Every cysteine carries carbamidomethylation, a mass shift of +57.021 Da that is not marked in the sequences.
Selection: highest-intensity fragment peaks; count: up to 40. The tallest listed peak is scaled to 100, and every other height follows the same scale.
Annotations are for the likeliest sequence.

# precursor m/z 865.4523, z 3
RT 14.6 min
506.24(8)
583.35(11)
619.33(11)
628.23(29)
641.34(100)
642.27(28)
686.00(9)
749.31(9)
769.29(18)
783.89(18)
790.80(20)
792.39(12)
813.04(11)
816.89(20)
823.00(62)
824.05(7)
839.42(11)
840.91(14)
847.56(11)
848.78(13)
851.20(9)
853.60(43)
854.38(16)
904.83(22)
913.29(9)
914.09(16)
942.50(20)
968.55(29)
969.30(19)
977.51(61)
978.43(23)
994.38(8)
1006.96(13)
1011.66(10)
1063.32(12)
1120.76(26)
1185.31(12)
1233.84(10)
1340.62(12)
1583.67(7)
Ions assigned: {"y_6": 641.34, "y_21+++": 823.00, "b_16++": 977.51, "y_11++": 628.23, "b_8": 968.55, "y_6 iso1": 642.27, "y_19++": 1120.76, "y_16++": 942.50, "y_7": 769.29, "b_13-NH3++ or b_13-H2O++": 783.89, "y_17++": 1006.96, "b_11": 1340.62, "y_18++": 1063.32, "y_20++": 1185.31, "b_13++": 792.39, "b_7": 839.42, "b_5": 583.35, "y_9": 1011.66, "y_21++": 1233.84, "b_15++": 913.29, "y_13++": 749.31, "y_9++": 506.24, "y_9-NH3": 994.38, "b_13": 1583.67}
Interpretation: KPEDIKKEEKDQDELKPGPTNR
Assignment confidence: firm
Monoisotopic mass: 2593.3348 Da; Mass error: +0.1 ppm; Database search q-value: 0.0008; From protein: Scaffold attachment factor B2 (SAFB2, Q14151); Taxon: Homo sapiens

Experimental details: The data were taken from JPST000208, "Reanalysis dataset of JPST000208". Material from Homo sapiens was analysed. The sample: material: cultured cells; health: colorectal cancer; mixed cell lines: SW480 (non-metastatic) and SW620 (metastatic). The digest was prepared with trypsin. Instrument used: LTQ Orbitrap Velos. Low-resolution MS/MS; allow 0.5 m/z on fragment masses.